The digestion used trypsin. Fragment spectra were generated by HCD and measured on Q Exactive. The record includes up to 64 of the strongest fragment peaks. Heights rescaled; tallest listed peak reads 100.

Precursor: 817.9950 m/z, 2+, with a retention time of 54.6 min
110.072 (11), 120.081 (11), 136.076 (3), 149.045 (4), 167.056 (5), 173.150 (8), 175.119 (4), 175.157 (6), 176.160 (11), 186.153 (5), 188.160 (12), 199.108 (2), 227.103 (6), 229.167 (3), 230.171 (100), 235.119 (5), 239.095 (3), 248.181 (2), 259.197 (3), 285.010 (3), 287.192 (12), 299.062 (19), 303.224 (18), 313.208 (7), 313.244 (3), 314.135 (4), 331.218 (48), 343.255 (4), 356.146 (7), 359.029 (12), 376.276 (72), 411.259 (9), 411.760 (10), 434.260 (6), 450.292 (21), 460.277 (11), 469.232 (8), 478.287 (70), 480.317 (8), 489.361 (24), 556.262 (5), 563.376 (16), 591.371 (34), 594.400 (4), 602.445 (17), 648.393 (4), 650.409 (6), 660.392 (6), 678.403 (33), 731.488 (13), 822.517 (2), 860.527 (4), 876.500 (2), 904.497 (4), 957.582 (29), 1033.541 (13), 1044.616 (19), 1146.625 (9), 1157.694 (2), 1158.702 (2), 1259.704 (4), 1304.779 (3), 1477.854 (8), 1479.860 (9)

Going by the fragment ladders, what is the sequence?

Charge 2+ and m/z 817.9950 put the neutral mass of the precursor at 1633.975 Da.

y-ion ladder, read starting at the C-terminus, from H2O plus a proton (19.018):
y1 376.276: +357.258 = K(+229.16)
y2 489.361: +113.085 = L/I
y3 602.445: +113.084 = L/I
y4 731.488: +129.043 = E
y5 860.527: +129.039 = E
y6 957.582: +97.055 = P
y7 1044.616: +87.034 = S
y8 1157.694: +113.078 = L/I
y9 1304.779: +147.085 = F
Delta mass, final y ion to intact peptide (MH+): 330.20 = T with the terminal +229.16

Take a proton (1.007) as the start and read the b series from the N-terminus:
b1 331.218: +330.211 = T with the terminal +229.16
b2 478.287: +147.069 = F
b3 591.371: +113.084 = L/I
b4 678.403: +87.032 = S
b6 904.497: +226.094 = possibly E + P
b7 1033.541: +129.044 = E
b8 1146.625: +113.084 = L/I
b9 1259.704: +113.079 = L/I
Remainder from the last b ion to MH+ minus water: 357.27 = K(+229.16)

Peptide matched to the spectrum: [TMT6plex]-TFISPEELIK[TMT6plex], computed mass 1633.970 Da. The ladders do not distinguish L from I.

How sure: confident
Matched peaks:
- Imm-F, 120.08
- internal PE-CO, 199.11
- internal PE, 227.10
- cleaved tag, 230.17
- a(1), 303.22
- internal SPE, 314.14
- b(1), 331.22
- internal PEE, 356.15
- y(1), 376.28
- a(2), 450.29
- b(2)-H2O, 460.28
- internal PEEL, 469.23
- b(2), 478.29
- y(2), 489.36
- a(3), 563.38
- b(3), 591.37
- y(3), 602.45
- a(4), 650.41
- b(4)-H2O, 660.39
- b(4), 678.40
- y(4), 731.49
- y(5), 860.53
- a(6), 876.50
- b(6), 904.50
- y(6), 957.58
- b(7), 1033.54
- y(7), 1044.62
- b(8), 1146.63
- y(8), 1157.69
- y(8) isotope, 1158.70
- b(9), 1259.70
- y(9), 1304.78